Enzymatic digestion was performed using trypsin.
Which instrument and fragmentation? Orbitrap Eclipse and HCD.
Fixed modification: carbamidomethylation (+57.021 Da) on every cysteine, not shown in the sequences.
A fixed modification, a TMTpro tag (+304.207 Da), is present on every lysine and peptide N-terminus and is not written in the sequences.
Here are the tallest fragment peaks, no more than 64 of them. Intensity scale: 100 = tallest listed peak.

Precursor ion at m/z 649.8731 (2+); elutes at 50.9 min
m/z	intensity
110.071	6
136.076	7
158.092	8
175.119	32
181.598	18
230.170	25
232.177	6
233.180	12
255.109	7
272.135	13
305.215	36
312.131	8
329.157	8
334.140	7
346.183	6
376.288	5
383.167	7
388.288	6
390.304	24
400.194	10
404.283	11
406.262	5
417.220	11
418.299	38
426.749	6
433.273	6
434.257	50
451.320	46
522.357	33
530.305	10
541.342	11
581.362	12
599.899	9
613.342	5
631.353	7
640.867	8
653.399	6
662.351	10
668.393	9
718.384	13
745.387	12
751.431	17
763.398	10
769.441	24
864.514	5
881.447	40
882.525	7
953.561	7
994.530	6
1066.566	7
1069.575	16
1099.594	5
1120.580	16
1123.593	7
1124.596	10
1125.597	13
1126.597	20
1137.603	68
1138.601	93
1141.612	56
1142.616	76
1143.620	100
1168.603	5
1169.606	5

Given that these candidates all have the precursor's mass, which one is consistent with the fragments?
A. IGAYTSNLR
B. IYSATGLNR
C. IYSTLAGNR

C, that is, IYSTLAGNR. Matched b and y ions stand at 3 for A, 7 for B and 13 for C.

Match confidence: almost certain
Peaks accounted for: {"136.08": "imm(Y)", "158.09": "y1-NH3", "175.12": "y1", "272.14": "y2-NH3", "305.22": "whole tag", "329.16": "y3-NH3", "346.18": "y3", "390.30": "a1", "400.19": "y4-NH3", "417.22": "y4", "418.30": "b1", "530.31": "y5", "581.36": "b2", "613.34": "y6-H2O", "631.35": "y6", "640.87": "precursor-H2O(2+)", "668.39": "b3", "718.38": "y7", "751.43": "b4-H2O", "769.44": "b4", "864.51": "b5-H2O", "881.45": "y8", "882.53": "b5", "953.56": "b6"}